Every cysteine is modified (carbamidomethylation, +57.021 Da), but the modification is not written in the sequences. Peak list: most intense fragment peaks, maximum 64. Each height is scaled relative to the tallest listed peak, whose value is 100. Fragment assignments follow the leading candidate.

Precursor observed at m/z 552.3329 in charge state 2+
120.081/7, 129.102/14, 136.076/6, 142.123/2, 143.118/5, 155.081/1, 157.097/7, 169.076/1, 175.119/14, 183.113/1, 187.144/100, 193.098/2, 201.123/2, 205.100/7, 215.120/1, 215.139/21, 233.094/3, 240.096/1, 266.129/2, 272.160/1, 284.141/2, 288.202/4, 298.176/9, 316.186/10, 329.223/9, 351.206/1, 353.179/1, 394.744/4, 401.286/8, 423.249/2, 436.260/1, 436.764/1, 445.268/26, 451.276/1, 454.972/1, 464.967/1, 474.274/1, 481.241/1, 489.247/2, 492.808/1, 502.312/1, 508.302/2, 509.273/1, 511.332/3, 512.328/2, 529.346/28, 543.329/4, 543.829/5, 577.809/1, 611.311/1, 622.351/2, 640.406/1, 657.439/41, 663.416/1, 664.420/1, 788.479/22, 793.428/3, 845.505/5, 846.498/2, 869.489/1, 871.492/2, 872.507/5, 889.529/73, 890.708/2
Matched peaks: 175.119 = y1, 288.202 = y2, 401.286 = y3, 529.346 = y4, 657.439 = y5, 329.223 = y5(2+), 788.479 = y6, 394.744 = y6(2+), 889.529 = y7, 445.268 = y7(2+), 215.139 = b2, 316.186 = b3, 511.332 = y4-H2O, 872.507 = y7-NH3, 436.260 = y7-H2O(2+), 492.808 = y8-H2O(2+), 298.176 = b3-H2O, 187.144 = a2, 543.329 = precursor-H2O(2+), 205.100 = int. TM-CO, 233.094 = int. TM, 474.274 = int. ITMK, 489.247 = int. TMKQ, 436.764 = y7-H2O(2+) M+1, 543.829 = precursor-H2O(2+) M+1
Peptide candidates:
1) TITMKQLLR 99%
Modifications: none
Chemical formula: C48H90N14O13S
Monoisotopic mass: 1102.6533 Da
Precursor mass error: -1.8 ppm
Intensity explained: 81%
Protein: Branched-chain-amino-acid aminotransferase, mitochondrial (BCAT2, O15382)
Protein positions: 317-325
Measured neutral mass: 1102.651 Da

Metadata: The sample originates from Homo sapiens. Digestion was done with trypsin. The technique used to fragment the peptides was HCD.